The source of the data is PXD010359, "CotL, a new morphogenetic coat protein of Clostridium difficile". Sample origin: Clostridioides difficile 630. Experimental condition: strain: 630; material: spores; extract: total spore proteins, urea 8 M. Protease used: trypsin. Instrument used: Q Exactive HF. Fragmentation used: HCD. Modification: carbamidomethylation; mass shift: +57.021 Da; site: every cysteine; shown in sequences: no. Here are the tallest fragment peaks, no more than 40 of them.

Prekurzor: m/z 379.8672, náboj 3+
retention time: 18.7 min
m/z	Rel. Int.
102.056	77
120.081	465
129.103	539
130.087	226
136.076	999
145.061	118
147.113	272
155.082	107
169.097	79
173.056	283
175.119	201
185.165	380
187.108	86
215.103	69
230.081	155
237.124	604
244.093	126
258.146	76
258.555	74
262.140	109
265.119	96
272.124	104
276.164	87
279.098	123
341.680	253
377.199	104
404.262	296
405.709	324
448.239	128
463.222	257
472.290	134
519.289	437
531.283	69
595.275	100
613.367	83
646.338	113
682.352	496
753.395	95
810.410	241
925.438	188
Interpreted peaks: y1 (175.119) | y2 (276.164) | y3 (404.262) | y4 (519.289) | y5 (682.352) | y5(2+) (341.680) | y6 (753.395) | y6(2+) (377.199) | y7 (810.410) | y7(2+) (405.709) | y8 (925.438) | y8(2+) (463.222) | a2 (185.165) | int DG-CO (145.061) | int DG (173.056) | int VD-CO (187.108) | int VD (215.103) | int DGA (244.093) | int VDG (272.124) | int YD (279.098) | Imm-Y (136.076)
Proposed sequence: IVDGAYDKTR - 0.99
Modifications: none; Formula: C49H80N14O17; Calculated monoisotopic mass: 1136.5826 Da; Matched intensity: 60%; Bond coverage: 8 of 9; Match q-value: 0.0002; Taxon: Clostridioides difficile; Residues whose order the peaks leave open: I1-V2